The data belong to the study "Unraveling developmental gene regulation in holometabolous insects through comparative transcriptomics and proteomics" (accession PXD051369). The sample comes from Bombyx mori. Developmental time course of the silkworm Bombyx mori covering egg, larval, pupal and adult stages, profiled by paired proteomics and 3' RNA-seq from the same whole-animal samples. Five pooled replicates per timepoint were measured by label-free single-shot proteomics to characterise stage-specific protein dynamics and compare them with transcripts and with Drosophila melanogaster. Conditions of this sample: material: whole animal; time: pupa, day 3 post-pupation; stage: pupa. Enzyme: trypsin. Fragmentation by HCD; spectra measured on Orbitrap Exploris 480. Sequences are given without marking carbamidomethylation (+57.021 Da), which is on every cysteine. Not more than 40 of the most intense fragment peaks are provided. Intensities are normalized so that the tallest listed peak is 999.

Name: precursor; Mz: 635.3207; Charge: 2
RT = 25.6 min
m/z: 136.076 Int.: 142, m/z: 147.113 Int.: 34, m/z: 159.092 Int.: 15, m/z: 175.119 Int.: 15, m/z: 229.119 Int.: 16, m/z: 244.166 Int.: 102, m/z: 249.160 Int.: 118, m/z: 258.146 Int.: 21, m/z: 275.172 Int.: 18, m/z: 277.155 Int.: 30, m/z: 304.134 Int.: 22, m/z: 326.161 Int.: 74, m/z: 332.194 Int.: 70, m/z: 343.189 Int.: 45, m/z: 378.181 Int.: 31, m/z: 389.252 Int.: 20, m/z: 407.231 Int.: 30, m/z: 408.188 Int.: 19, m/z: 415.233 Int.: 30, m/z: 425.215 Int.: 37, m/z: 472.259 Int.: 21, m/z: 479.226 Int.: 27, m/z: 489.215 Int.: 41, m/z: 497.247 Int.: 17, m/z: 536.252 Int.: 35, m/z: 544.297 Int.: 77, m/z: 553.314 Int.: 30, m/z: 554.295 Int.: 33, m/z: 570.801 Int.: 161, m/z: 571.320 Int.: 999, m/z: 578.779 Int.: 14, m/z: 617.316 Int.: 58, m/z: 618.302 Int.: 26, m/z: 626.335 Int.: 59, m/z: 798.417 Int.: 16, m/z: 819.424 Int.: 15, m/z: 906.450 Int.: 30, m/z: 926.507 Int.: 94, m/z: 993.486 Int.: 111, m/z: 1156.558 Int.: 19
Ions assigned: Y immonium = 136.076; y1 = 147.113; a2 = 249.160; b2 = 277.155; y3 = 389.252; y9^2 = 497.247; y10^2 = 578.779; y7 = 819.424; y8 = 906.450; y9 = 993.486; y10 = 1156.558
First choice: LYSSDDTVNKK
Reliability: 99%
Not ruled out: none in contention
Modifications: none | Molecular formula: C54H88N14O21 | Share of listed intensity explained: 20% | Bonds covered: 6 of 10 | Protein match: Arylphorin subunit alpha (A0A8R2C8Y4) | Residues: 782-792 | Organism: Bombyx mori